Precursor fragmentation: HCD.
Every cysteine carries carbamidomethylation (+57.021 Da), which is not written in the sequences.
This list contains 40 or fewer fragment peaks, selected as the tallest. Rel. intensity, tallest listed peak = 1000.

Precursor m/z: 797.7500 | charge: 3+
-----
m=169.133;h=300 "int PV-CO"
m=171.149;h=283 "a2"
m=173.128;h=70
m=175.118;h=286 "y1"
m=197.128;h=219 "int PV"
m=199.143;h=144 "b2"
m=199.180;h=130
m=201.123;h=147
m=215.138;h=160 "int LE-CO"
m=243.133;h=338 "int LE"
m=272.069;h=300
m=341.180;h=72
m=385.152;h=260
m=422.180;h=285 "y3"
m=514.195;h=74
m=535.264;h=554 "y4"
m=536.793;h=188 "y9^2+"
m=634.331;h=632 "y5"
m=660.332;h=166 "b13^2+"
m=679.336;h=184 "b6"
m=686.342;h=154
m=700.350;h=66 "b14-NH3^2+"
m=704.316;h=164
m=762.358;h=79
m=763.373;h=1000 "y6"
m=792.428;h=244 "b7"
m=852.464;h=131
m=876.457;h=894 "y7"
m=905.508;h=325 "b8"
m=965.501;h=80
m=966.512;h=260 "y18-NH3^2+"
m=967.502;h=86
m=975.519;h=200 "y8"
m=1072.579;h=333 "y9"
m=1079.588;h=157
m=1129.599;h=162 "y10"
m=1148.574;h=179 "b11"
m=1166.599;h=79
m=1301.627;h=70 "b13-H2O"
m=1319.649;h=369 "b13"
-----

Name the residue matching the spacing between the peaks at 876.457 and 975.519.
The match is valine (V): gap 99.062, residue mass 99.068.

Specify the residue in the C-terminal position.
R, arginine.

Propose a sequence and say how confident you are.
VVDEVHLIGGENGPVLEVICSR (prob. 99%)

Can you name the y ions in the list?
y1, y3, y4, y5, y6, y7, y8, y9 and y10.